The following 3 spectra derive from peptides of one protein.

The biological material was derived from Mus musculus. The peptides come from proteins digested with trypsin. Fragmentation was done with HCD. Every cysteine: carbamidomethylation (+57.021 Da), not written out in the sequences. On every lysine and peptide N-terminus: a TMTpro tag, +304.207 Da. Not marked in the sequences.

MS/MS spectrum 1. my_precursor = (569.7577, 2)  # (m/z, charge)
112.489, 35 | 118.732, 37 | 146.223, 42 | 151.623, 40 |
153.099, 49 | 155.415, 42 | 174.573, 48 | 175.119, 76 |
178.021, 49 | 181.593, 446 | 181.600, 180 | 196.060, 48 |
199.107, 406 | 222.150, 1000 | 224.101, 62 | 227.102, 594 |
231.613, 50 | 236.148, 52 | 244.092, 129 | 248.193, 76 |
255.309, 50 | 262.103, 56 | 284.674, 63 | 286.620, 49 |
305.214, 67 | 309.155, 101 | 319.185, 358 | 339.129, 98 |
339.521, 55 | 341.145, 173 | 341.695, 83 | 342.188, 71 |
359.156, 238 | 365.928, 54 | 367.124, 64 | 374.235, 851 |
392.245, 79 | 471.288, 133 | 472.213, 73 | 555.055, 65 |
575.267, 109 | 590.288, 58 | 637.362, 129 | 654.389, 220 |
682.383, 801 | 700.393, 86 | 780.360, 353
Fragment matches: y2 262.103, y3 359.156, b1 472.213, b4 780.360, y2-18 244.092, y3-18 341.145, b2-98 471.288, b4-98 682.383, internal PPN 309.155, cleaved tag 305.214
Sequences that fit:
1) S(+79.97)PPNPEN: 99%

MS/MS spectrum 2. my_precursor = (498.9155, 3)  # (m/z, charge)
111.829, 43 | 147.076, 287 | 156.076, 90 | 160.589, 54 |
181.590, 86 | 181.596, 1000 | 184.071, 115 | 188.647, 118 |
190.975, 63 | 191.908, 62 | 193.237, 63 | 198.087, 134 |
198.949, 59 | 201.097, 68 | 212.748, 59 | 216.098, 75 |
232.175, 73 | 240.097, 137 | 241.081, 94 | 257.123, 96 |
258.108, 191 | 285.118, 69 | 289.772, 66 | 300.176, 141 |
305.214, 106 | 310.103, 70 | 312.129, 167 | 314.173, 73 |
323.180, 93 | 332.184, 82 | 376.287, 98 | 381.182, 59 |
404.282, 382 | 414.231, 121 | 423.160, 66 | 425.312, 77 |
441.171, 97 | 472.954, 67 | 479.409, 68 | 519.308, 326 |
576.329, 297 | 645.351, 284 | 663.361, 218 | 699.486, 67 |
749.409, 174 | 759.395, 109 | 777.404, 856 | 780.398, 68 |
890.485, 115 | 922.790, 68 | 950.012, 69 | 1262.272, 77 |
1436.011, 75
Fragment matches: y1 147.076, b1 404.282, b2 519.308, b3 576.329, b4 663.361, b5 777.404, b6 890.485, y2-18 257.123, y2-17 258.108, b4-18 645.351, b5-18 759.395, a1 376.287, a5 749.409, internal SQ-18 198.087, internal SQ 216.098, cleaved tag 305.214
Sequences that fit:
1) VDGSNLEGGSQQ: 99%

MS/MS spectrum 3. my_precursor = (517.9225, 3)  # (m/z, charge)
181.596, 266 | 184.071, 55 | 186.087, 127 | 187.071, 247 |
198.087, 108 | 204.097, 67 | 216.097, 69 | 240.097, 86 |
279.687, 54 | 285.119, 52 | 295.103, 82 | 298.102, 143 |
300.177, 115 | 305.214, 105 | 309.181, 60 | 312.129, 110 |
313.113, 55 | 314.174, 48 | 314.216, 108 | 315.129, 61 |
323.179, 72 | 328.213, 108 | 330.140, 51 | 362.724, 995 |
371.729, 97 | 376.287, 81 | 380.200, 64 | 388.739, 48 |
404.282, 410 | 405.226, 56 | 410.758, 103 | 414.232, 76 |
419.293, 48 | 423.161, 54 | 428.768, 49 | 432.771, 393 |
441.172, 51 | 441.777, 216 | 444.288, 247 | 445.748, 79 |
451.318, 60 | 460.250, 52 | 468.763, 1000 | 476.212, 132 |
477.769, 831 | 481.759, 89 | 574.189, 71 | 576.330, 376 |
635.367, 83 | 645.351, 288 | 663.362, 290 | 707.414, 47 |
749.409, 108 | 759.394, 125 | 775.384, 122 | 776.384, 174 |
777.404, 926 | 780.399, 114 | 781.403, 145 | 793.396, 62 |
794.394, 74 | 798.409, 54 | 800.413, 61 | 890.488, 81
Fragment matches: y2 204.097, y5 476.212, b1 404.282, b3 576.330, b4 663.362, b5 777.404, b6 890.488, y2-18 186.087, y2-17 187.071, y3-17 315.129, b4-18 645.351, b5-18 759.394, a1 376.287, a4 635.367, a5 749.409, precursor^2+ 776.384, internal GGSQ 330.140, cleaved tag 305.214
Sequences that fit:
1) VDGSNLEGGSQQG: 99%

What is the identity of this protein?
Myozenin-2 (Myoz2, Q9JJW5).

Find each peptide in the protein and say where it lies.
VDGSNLEGGSQQ (92-103), VDGSNLEGGSQQG (92-104), SPPNPEN (116-122).

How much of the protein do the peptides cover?
20 of 264 amino acid residues (8%).